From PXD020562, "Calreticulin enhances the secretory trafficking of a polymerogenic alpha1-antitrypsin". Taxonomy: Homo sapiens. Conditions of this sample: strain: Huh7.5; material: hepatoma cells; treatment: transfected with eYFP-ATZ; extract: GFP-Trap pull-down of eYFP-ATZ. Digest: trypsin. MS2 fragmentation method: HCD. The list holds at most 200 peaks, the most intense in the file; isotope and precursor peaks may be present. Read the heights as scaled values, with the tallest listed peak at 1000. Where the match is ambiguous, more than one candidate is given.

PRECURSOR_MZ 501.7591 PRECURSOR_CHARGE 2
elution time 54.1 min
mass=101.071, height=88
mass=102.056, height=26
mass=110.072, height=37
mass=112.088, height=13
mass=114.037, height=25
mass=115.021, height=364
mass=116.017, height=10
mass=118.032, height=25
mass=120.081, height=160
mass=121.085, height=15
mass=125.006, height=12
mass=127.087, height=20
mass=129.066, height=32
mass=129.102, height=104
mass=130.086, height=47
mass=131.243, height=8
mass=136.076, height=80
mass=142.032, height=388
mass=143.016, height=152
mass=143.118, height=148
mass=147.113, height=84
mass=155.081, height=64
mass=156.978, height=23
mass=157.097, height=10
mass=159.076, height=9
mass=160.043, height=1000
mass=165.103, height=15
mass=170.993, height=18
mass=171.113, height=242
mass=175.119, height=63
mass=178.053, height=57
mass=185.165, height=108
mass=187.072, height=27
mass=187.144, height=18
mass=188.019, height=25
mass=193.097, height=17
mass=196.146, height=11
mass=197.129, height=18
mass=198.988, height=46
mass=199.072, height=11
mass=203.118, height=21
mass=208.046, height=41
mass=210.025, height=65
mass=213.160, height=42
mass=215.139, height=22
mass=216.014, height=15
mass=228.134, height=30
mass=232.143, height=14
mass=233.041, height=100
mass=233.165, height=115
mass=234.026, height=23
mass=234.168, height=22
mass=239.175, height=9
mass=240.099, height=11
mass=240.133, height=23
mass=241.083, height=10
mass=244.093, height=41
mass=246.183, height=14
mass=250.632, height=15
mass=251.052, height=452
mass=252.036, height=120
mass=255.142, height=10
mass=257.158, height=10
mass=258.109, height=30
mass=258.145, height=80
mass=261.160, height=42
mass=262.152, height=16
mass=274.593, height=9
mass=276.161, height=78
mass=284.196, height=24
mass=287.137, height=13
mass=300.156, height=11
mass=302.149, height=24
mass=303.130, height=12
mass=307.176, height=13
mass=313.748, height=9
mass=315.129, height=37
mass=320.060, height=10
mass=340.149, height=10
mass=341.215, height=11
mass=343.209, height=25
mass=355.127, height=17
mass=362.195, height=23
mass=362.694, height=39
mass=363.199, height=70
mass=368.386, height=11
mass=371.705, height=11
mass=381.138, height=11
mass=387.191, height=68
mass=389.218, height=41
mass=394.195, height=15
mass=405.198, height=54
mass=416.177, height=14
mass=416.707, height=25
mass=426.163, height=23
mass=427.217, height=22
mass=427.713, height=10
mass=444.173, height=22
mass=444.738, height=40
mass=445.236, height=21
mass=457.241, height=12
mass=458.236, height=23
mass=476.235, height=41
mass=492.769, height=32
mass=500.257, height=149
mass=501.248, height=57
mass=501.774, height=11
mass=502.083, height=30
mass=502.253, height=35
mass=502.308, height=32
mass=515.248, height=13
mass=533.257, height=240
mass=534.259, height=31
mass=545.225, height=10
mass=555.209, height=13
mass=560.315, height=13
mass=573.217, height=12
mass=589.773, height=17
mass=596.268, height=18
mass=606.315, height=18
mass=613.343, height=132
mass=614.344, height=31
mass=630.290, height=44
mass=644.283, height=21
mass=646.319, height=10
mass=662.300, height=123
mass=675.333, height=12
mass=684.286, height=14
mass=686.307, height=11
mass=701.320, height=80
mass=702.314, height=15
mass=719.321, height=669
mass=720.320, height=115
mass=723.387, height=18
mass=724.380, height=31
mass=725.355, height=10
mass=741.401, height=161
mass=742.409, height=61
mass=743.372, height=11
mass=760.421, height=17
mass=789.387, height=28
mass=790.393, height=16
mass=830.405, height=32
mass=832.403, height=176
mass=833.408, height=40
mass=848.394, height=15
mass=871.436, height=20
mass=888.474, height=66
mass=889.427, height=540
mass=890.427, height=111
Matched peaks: 102.056 (imm. E); 129.102 (y1-H2O); 130.086 (y1-NH3); 143.118 (a2); 147.113 (y1); 171.113 (b2); 228.134 (internal GLG); 240.099 (internal EGA-H2O); 244.093 (internal GEG); 258.109 (internal EGA); 258.145 (y2-H2O); 284.196 (b3); 300.156 (internal LGE); 315.129 (internal GEGA); 341.215 (b4); 387.191 (y3-H2O); 405.198 (y3); 416.707 (y8^2+); 476.235 (y4); 515.248 (y5-H2O); 533.257 (y5); 534.259 (y5 iso1); 644.283 (y6-H2O); 662.300 (y6); 719.321 (y7); 720.320 (y7 iso1); 832.403 (y8); 833.408 (y8 iso1); 889.427 (y9); 890.427 (y9 iso1)
Candidate sequences:
1. LGLGEGAEEK, 0.99
Modified residues: none; Elemental formula: C42H71N11O17; Precursor mass error: +0.7 ppm; Intensity explained: 34%; From protein: Regulator of chromosome condensation (RCC1, P18754); Taxon: Homo sapiens; Residues the ladder does not order: none